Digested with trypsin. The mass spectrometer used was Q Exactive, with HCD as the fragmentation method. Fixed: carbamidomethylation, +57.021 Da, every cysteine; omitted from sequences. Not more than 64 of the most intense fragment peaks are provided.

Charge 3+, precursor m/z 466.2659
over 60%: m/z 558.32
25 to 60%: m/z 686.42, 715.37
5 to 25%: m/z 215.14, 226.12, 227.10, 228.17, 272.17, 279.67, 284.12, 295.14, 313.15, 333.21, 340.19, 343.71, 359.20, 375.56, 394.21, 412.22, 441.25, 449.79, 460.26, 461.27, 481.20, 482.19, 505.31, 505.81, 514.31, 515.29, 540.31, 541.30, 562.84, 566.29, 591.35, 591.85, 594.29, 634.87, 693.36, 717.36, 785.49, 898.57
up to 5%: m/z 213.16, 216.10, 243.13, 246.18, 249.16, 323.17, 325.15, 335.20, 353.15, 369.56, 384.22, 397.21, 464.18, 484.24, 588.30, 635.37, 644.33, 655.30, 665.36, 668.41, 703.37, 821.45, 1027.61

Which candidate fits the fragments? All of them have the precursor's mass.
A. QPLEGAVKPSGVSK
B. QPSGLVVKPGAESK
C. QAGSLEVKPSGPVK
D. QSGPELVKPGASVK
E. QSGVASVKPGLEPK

D: QSGPELVKPGASVK.

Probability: 0.99
Peak identities: 558.32 = y6+, 686.42 = y7+, 594.29 = b6-H2O+, 460.26 = prec-H2O+++, 481.20 = b5-H2O+, 693.36 = b7-H2O+, 227.10 = internal-PE, 279.67 = y6++, 375.56 = y11+++, 284.12 = internal-GPE, 785.49 = y8+, 482.19 = b5-NH3+, 591.85 = y12++ M+1, 514.31 = y10++, 540.31 = y6-H2O+, 562.84 = y11++, 215.14 = internal-EL-CO, 591.35 = y12++, 449.79 = y9++, 461.27 = y5+, 340.19 = internal-PEL, 343.71 = y7++, 505.81 = y10-H2O++ M+1, 505.31 = y10-H2O++, 313.15 = internal-PGAS, 226.12 = internal-PGA, 412.22 = internal-PGASV, 541.30 = y6-NH3+, 898.57 = y9+, 333.21 = y3+, 228.17 = y2-H2O+, 353.15 = b4-NH3+, 397.21 = internal-GPEL, 246.18 = y2+, 1027.61 = y10+, 243.13 = internal-EL, 668.41 = y7-H2O+, 821.45 = b8-H2O+, 216.10 = b2+, 335.20 = y7-NH3++, 213.16 = internal-LV